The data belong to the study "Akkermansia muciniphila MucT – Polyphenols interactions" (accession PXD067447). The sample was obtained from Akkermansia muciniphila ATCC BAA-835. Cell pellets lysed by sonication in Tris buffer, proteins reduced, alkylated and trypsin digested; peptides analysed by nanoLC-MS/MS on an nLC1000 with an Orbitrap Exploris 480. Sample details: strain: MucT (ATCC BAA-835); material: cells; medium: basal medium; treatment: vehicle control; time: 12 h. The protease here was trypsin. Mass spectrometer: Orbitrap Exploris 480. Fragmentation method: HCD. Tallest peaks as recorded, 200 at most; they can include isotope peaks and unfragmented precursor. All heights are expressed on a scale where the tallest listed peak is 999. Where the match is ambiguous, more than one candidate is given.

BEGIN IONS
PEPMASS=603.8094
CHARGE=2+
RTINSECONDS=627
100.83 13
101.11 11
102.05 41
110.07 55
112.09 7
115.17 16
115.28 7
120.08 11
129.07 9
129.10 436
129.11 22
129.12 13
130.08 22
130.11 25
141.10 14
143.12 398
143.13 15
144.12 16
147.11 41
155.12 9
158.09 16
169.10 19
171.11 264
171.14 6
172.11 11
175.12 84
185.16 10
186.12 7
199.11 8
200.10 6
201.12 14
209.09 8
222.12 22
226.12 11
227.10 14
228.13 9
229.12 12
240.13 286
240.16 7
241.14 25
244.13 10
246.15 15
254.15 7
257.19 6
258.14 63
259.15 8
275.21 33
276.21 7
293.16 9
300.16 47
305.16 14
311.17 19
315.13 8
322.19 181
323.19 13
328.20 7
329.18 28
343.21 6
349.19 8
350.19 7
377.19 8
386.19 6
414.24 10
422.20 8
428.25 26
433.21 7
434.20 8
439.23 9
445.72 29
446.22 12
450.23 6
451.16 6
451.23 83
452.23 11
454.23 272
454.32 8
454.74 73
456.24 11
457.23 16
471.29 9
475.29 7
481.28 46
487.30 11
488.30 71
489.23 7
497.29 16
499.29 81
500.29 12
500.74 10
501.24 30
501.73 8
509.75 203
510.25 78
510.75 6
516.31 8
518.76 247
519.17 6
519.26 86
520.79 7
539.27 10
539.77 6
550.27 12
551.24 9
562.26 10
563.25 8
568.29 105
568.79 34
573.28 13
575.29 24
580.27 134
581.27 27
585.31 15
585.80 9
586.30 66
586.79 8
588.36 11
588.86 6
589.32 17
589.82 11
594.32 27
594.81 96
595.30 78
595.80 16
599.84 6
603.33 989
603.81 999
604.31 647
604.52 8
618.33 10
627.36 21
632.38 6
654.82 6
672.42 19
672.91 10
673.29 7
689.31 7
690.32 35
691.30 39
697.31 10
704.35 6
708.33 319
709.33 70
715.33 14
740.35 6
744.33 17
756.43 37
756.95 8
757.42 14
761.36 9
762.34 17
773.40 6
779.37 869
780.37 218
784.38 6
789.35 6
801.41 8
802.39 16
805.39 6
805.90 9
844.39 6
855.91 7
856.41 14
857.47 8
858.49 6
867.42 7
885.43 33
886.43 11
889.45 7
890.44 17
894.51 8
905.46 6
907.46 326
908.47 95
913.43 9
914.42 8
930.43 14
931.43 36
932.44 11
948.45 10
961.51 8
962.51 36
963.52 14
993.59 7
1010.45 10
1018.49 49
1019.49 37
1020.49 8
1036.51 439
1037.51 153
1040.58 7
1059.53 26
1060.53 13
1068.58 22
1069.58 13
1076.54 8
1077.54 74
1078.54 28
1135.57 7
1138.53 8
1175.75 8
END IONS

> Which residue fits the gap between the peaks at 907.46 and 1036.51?
The residue mass of glutamate (E) is 129.04, which matches the gap of 129.05.

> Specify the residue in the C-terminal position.
R (arginine).

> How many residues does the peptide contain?
A total of 10 residues.

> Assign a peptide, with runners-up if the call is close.
AVEKAQEEFR (high, 99%)

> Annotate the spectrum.
175.12 -> y1 | 322.19 -> y2 | 451.23 -> y3 | 580.27 -> y4 | 708.33 -> y5 | 779.37 -> y6 | 907.46 -> y7 | 454.23 -> y7++ | 1036.51 -> y8 | 518.76 -> y8++ | 1135.57 -> y9 | 568.29 -> y9++ | 171.11 -> b2 | 300.16 -> b3 | 428.25 -> b4 | 499.29 -> b5 | 885.43 -> b8 | 158.09 -> y1-NH3 | 305.16 -> y2-NH3 | 434.20 -> y3-NH3 | 562.26 -> y4-H2O | 563.25 -> y4-NH3 | 690.32 -> y5-H2O | 691.30 -> y5-NH3 | 761.36 -> y6-H2O | 762.34 -> y6-NH3 | 889.45 -> y7-H2O | 890.44 -> y7-NH3 | 445.72 -> y7-NH3++ | 1018.49 -> y8-H2O | 509.75 -> y8-H2O++ | 481.28 -> b5-H2O | 867.42 -> b8-H2O | 143.12 -> a2 | 471.29 -> a5 | 594.81 -> p-H2O++ | 595.30 -> p-NH3++ | 603.81 -> p++ | 200.10 -> int(AQ) | 240.13 -> int(EK-H2O) | 258.14 -> int(EK) | 311.17 -> int(EKA-H2O) | 328.20 -> int(KAQ) | 329.18 -> int(EKA) | 101.11 -> imm K | 102.05 -> imm E | 112.09 -> imm R-NH3 | 120.08 -> imm F | 129.11 -> imm R | 144.12 -> a2 M+1 | 241.14 -> int(EK-H2O) M+1 | 259.15 -> int(EK) M+1 | 446.22 -> y7-NH3++ M+1 | 452.23 -> y3 M+1 | 454.74 -> y7++ M+1 | 500.29 -> b5 M+1 | 510.25 -> y8-H2O++ M+1 | 519.26 -> y8++ M+1 | 568.79 -> y9++ M+1 | 581.27 -> y4 M+1 | 595.80 -> p-NH3++ M+1 | 604.31 -> p++ M+1 | 709.33 -> y5 M+1 | 780.37 -> y6 M+1 | 886.43 -> b8 M+1 | 908.47 -> y7 M+1 | 1037.51 -> y8 M+1

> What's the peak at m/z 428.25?
m/z 428.25 is assigned as b4, that is, the first 4 residues (AVEK), charge 1+.

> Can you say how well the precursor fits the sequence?
theoretical_mz=603.8093; error=+0.2 ppm.